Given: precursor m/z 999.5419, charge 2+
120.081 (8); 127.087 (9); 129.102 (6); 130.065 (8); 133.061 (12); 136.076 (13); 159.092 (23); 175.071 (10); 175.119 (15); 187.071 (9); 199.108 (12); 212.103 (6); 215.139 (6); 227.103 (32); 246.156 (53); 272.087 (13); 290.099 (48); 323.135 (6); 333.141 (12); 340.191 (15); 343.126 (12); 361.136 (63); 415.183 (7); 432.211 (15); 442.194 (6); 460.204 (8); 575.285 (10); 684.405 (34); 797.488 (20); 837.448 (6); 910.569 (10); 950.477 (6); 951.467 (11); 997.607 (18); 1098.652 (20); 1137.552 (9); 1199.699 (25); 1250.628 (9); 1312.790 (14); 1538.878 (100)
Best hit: SSDAVPELTTSILPILDAR (prob. 99%)
Precursor error: +0.6 ppm; Matched intensity: 77%; Cleavages seen: 13 of 18; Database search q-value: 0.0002; Protein match: Uncharacterized protein (PTSG_07574, F2UH56); Protein positions: 1077-1095; Taxon: Salpingoeca rosetta; Order not shown by the fragments: P6-E7, P14-D17
Fragment matches: 175.119 [y1], 246.156 [y2], 684.405 [y6], 797.488 [y7], 910.569 [y8], 997.607 [y9], 1098.652 [y10], 1199.699 [y11], 1312.790 [y12], 1538.878 [y14], 175.071 [b2], 290.099 [b3], 361.136 [b4], 460.204 [b5], 272.087 [b3-H2O], 343.126 [b4-H2O], 442.194 [b5-H2O], 333.141 [a4], 432.211 [a5], 187.071 [int(DA)], 199.108 [int(PE-CO)], 215.139 [int(LT)], 227.103 [int(PE)]

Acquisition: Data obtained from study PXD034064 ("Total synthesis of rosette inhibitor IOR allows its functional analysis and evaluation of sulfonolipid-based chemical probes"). Proteins were subjected to digestion with trypsin.